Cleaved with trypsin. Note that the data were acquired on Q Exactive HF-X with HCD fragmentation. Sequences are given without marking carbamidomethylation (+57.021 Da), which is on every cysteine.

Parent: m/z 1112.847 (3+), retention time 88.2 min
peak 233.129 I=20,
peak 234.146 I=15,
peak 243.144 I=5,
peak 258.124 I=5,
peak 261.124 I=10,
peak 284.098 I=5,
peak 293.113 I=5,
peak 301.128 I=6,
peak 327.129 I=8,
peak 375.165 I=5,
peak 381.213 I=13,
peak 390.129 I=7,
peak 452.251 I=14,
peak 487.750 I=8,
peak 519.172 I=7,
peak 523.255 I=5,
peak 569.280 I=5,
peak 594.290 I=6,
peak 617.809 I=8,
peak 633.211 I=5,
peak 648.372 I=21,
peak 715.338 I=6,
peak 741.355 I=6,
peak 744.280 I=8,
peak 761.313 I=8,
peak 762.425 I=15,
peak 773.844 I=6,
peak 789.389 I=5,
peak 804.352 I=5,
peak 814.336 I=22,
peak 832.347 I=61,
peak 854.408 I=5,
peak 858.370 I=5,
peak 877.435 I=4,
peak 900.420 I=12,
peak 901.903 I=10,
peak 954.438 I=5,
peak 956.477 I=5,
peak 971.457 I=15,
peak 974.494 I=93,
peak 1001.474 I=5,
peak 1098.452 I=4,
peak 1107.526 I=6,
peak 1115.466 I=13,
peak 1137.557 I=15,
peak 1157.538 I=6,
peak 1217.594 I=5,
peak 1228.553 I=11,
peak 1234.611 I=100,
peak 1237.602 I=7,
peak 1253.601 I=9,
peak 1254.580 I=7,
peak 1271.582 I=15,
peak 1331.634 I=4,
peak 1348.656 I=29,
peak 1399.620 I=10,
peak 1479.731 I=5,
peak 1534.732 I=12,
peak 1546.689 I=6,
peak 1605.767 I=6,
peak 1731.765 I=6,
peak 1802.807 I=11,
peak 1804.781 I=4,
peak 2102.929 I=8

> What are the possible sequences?
[Gln->pyro-Glu]-QDYENKAPGELGNFGQAWNPYPDNPVAFSK
Assignment confidence: 0.99

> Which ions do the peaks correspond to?
233.129,internal PY-CO
234.146,y2
243.144,internal NK
258.124,internal AW
261.124,internal PY
293.113,internal YE
301.128,internal WN
327.129,internal PDN
375.165,internal NPY
381.213,y3
390.129,b3
452.251,y4
487.750,y9²⁺
519.172,b4
523.255,internal PDNPV
569.280,y10²⁺
594.290,internal PDNPVA
617.809,y11²⁺
633.211,b5
648.372,y6
744.280,b6-NH3
761.313,b6
773.844,b14²⁺
804.352,a7
814.336,b7-H2O
832.347,b7
877.435,y8
901.903,b17²⁺
956.477,y9-H2O
974.494,y9
1115.466,b10
1137.557,y10
1217.594,y11-NH3
1228.553,b11
1234.611,y11
1331.634,y12-NH3
1348.656,y12
1399.620,b13
1534.732,y13
1546.689,b14
1605.767,y14
1731.765,b16
1802.807,b17
2102.929,b19